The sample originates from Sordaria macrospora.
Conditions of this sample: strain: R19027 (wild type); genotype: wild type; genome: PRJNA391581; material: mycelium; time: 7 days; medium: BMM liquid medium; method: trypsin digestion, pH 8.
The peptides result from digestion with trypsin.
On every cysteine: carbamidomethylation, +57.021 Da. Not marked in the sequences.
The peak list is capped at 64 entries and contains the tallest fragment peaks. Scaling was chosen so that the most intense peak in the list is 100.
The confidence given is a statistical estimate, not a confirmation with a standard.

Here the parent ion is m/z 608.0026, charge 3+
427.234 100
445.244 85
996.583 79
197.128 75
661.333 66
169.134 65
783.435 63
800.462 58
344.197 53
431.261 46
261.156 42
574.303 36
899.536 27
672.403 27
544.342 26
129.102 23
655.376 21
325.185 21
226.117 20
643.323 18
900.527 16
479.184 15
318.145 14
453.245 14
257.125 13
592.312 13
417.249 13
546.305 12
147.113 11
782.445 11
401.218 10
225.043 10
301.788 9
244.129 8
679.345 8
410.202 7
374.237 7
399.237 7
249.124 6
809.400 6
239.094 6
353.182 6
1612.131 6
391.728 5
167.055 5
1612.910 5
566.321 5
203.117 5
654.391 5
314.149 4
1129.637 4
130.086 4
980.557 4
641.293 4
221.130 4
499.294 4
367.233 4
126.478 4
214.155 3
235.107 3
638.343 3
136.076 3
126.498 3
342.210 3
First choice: [Delta:H(2)C(2)]-LGFTFSFPVQQLGINK
Est. probability: 90%
Not ruled out: n/a
Modified residues: an acetaldehyde adduct on the N-terminus | Monoisotopic mass: 1820.9825 Da | Share of listed intensity explained: 81% | Protein match: glucokinase (SMACR_01265, A0A8S8ZXR2) | Precursor neutral mass: 1820.986 Da
Matched peaks: b4-18 427.234; b4 445.244; y9 996.583; b2 197.128; b6-18 661.333; a2 169.134; y7-17 783.435; y7 800.462; b3 344.197; y4 431.261; y2 261.156; b5-18 574.303; y8 899.536; y6 672.403; y5 544.342; y1-18 129.102; y6-17 655.376; internal PVQ 325.185; internal PVQQ 453.245; internal QQ 257.125; b5 592.312; a4 417.249; y1 147.113; y2-17 244.129; b6 679.345; y3 374.237; internal FT 249.124; y1-17 130.086; internal FT-28 221.130; internal FS 235.107